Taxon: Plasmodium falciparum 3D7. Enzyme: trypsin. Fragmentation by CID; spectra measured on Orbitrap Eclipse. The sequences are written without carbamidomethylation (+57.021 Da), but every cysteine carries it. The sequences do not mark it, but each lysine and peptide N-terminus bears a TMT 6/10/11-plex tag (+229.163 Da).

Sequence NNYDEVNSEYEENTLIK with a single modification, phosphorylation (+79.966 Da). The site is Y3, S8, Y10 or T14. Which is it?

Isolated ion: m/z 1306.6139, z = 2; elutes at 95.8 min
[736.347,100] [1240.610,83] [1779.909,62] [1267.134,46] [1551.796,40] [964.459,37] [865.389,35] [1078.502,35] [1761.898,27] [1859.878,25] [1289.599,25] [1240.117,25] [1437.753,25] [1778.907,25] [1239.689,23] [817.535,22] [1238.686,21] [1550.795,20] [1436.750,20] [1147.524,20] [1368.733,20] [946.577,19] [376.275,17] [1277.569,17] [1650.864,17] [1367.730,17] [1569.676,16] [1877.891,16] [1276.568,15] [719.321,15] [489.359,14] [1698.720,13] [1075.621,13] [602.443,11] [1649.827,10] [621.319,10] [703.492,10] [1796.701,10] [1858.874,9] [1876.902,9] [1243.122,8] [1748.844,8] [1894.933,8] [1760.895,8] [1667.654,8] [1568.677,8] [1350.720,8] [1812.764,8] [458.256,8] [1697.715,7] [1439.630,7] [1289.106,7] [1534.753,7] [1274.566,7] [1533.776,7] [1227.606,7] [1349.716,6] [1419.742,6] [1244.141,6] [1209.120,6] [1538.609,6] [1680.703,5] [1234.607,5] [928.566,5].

Placement on S8 fits y8 at 1238.686 and y9 at 1367.730; placement on Y10 does not. Evidence: b4 at 736.347, b5 at 865.389 and b6 at 964.459. Fits S8. Does not fit Y3. y5 at 817.535, y6 at 946.577 and y8 at 1238.686 can be matched with the modification on S8, but not with it on T14. site: S8 | peptide: NNYDEVNS(ph)EYEENTLIK.

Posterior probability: 0.99
Assigned peaks: 376.275 -> y1, 458.256 -> b2, 489.359 -> y2, 602.443 -> y3, 621.319 -> b3, 703.492 -> y4, 719.321 -> b4-NH3, 736.347 -> b4, 817.535 -> y5, 865.389 -> b5, 928.566 -> y6-H2O, 946.577 -> y6, 964.459 -> b6, 1075.621 -> y7, 1078.502 -> b7, 1147.524 -> b8-H3PO4, 1238.686 -> y8, 1239.689 -> y8 isotope, 1276.568 -> b9-H3PO4, 1277.569 -> b9-H3PO4 isotope, 1349.716 -> y9-H2O, 1350.720 -> y9-H2O isotope, 1367.730 -> y9, 1368.733 -> y9 isotope, 1436.750 -> y10-H3PO4, 1437.753 -> y10-H3PO4 isotope, 1439.630 -> b10-H3PO4, 1550.795 -> y11-H3PO4, 1568.677 -> b11-H3PO4, 1697.715 -> b12-H3PO4, 1698.720 -> b12-H3PO4 isotope, 1778.907 -> y13-H3PO4, 1858.874 -> y13-H2O